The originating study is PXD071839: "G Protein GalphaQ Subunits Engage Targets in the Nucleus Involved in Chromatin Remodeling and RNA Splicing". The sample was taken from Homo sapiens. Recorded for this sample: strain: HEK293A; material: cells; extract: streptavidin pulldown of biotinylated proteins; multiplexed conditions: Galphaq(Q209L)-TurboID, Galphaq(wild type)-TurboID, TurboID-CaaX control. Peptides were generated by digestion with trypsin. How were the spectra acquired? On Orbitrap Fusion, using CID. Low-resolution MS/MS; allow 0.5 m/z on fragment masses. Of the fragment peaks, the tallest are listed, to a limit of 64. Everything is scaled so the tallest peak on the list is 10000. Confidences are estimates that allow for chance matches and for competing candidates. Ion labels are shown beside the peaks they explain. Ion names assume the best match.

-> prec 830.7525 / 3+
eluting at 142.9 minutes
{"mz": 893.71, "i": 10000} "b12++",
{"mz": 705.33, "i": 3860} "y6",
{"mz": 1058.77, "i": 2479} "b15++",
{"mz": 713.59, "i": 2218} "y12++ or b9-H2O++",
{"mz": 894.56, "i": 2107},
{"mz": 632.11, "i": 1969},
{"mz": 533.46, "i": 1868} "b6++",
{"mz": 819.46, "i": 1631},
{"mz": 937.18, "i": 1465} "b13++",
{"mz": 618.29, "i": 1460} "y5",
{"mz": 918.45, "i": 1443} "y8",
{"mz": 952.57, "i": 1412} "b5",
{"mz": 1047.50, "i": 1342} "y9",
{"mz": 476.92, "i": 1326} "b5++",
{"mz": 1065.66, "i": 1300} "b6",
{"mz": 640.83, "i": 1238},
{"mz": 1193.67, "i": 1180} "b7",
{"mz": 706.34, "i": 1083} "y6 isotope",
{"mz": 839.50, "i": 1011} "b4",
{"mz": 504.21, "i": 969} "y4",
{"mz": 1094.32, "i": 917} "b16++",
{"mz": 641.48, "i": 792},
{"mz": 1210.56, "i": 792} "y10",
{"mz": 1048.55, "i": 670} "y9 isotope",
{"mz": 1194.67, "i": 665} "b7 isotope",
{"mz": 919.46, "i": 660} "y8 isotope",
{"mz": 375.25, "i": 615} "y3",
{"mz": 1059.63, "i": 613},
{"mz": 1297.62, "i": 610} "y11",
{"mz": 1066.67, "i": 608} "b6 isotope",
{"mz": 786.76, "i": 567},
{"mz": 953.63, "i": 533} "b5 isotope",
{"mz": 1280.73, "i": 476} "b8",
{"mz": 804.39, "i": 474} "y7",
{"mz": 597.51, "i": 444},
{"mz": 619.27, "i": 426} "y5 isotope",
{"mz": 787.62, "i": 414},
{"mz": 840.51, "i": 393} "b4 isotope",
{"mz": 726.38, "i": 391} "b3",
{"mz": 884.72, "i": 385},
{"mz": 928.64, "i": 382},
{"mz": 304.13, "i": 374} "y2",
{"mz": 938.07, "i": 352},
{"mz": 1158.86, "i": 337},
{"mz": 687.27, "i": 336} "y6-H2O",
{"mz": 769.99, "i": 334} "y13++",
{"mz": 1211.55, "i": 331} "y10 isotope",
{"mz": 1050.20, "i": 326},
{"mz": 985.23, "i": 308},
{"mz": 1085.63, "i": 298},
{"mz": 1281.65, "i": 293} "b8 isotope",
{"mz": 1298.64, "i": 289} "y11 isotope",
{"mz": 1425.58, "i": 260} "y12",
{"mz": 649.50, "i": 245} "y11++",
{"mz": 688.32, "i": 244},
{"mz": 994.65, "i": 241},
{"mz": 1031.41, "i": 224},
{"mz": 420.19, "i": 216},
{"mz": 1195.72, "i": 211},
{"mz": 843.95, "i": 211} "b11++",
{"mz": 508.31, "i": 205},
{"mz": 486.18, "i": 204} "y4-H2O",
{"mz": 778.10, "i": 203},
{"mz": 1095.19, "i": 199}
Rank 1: [TMTpro]-EYEILLQSYENVSNEAER
Estimated probability: 0.99
Bonds covered: 14 of 17
From protein: Golgin subfamily B member 1 (GOLGB1, Q14789)
Position in protein: 1614-1631
Species: Homo sapiens